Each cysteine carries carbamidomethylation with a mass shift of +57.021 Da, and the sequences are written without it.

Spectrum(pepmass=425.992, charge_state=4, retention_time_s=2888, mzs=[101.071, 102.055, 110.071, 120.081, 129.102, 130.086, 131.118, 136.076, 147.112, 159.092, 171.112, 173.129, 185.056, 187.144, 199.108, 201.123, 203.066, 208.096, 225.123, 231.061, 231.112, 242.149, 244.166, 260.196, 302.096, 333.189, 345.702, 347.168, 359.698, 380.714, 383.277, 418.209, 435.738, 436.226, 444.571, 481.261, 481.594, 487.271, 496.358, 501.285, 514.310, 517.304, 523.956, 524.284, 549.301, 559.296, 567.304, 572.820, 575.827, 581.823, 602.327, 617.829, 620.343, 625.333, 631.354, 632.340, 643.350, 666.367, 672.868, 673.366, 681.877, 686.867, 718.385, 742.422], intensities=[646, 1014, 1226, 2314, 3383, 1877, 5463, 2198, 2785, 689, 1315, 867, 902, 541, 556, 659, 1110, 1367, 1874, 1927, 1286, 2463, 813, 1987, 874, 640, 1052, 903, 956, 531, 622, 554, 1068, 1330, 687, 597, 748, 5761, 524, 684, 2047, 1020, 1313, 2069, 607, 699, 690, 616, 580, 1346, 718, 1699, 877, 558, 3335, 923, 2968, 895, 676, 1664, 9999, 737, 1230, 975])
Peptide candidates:
  LQPTVRTYVENRPK (99%)
PTMs: none | Monoisotopic mass: 1699.9370 Da | Explained intensity: 54% | Bond coverage: 9 of 13 | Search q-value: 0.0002 | Protein's organism: Homo sapiens | Residues the ladder does not order: L1-Q2, R6-Y8, N11-R12
What each peak is:
ion	m/z
immonium Q	101.071
immonium E	102.055
y_1-H2O	129.102
y_1-NH3	130.086
immonium Y	136.076
y_1	147.112
int(PT-CO)	171.112
int(TV-CO)	173.129
int(PT)	199.108
int(TV)	201.123
b_2-NH3	225.123
b_2	242.149
y_2	244.166
y_12^3	487.271
y_4	514.310
y_9-H2O^2	572.820
y_9^2	581.823
y_5-H2O	625.333
y_10^2	631.354
y_5	643.350
y_11-H2O^2	672.868
y_11-NH3^2	673.366
y_11^2	681.877
int(PTVRTY)	718.385
y_6	742.422

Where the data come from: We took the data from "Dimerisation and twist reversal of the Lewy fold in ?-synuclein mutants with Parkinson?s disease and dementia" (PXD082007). Organism(s): Homo sapiens. Sample details: material: brain; extract: sarkosyl-insoluble fraction; clinical group: Parkinson's disease; method: label-free LC-MS/MS, Q Exactive Plus. Enzyme used for proteolysis: trypsin. Note that fragmentation was by HCD.